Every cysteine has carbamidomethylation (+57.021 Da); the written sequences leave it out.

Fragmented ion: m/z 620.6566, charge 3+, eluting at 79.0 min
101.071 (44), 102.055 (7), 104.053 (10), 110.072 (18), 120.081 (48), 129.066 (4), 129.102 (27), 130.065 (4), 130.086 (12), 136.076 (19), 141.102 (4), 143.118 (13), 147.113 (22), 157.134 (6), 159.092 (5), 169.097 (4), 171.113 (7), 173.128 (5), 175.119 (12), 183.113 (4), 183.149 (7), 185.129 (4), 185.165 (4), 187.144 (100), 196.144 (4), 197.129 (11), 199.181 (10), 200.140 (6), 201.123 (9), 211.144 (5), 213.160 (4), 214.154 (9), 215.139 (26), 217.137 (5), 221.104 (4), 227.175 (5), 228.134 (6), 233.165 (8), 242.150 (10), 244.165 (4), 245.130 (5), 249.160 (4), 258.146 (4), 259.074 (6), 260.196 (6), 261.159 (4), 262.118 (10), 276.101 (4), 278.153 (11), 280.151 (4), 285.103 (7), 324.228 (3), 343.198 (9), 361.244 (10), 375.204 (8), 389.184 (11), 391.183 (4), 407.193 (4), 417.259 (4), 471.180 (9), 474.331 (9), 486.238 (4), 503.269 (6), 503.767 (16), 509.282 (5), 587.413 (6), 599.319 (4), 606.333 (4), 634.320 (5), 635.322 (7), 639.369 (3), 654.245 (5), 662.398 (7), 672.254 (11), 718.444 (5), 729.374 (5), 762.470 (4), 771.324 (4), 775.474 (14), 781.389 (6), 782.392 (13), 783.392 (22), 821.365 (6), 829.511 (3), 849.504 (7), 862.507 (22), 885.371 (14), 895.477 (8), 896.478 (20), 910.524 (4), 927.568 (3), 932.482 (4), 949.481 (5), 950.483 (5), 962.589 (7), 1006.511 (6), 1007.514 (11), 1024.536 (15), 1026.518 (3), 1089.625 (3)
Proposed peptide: M(ox)HWSNVGGLSGMILTLK
Estimated probability: 0.99
Elemental formula: C82H134N22O23S2 | Precursor error: +2.5 ppm | Matched intensity: 27% | Protein's organism: Homo sapiens
Peak labels: immonium M = 104.053 | immonium H = 110.072 | y1-H2O = 129.102 | y1-NH3 = 130.086 | y1 = 147.113 | immonium W = 159.092 | b2-CH4SO = 221.104 | int(GGL) = 228.134 | int(GLS) = 258.146 | y2 = 260.196 | int(SGM) = 276.101 | b2 = 285.103 | y3 = 361.244 | int(LSGM) = 389.184 | b3 = 471.180 | y4 = 474.331 | y5 = 587.413 | precursor-CH4SO+++ = 599.319 | b5-H2O = 654.245 | b5 = 672.254 | b6 = 771.324 | y7 = 775.474 | b8-CH4SO = 821.365 | y8 = 862.507 | b8 = 885.371 | y11 = 1089.625

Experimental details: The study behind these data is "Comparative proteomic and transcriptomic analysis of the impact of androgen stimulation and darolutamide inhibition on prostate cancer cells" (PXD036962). Origin (species): Homo sapiens. Recorded for this sample: strain: VCaP; material: prostate cancer cell line. The digesting enzyme was trypsin. Instrument: Q Exactive Plus; fragmentation: HCD.